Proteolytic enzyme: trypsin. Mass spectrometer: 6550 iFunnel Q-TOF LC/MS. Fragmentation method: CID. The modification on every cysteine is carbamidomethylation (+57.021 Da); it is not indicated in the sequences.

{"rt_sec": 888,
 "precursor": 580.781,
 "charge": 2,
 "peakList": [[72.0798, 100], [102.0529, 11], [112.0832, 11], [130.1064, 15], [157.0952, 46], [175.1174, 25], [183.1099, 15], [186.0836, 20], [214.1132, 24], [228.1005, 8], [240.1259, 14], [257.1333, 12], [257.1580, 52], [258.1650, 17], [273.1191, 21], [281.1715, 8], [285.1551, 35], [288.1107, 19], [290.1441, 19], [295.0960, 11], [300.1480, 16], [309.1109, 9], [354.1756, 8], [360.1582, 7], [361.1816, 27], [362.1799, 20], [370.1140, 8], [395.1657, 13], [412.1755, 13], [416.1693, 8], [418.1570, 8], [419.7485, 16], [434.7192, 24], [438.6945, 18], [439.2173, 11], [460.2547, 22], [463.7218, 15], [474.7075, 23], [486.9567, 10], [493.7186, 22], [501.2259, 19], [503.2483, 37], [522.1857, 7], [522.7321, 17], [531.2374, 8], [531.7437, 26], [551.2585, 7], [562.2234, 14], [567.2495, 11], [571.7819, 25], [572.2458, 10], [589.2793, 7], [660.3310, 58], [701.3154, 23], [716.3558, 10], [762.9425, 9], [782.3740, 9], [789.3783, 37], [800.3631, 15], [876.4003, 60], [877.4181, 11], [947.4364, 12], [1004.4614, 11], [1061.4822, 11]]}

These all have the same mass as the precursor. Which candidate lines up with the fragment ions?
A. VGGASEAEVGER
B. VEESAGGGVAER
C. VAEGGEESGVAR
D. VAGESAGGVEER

A: VGGASEAEVGER.

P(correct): 99%
Peak annotations: y(1) +R (175.1174); y(3) +GE (361.1816); y(4) +V (460.2547); y(6) +AE (660.3310); y(7) +E (789.3783); y(8) +S (876.4003); y(9) +A (947.4364); y(10) +G (1004.4614); y(11) +G (1061.4822); y(11)^2+ (531.2374); b(2) +VG (157.0952); b(4) +GA (285.1551); b(6) +SE (501.2259); b(8) +AE (701.3154); b(9) +V (800.3631); y(11)-NH3^2+ (522.7321); b(5)-H2O (354.1756); b(9)-H2O (782.3740); a(4) (257.1580); p-H2O^2+ (571.7819); int(GGAS) (273.1191); immonium V (72.0798)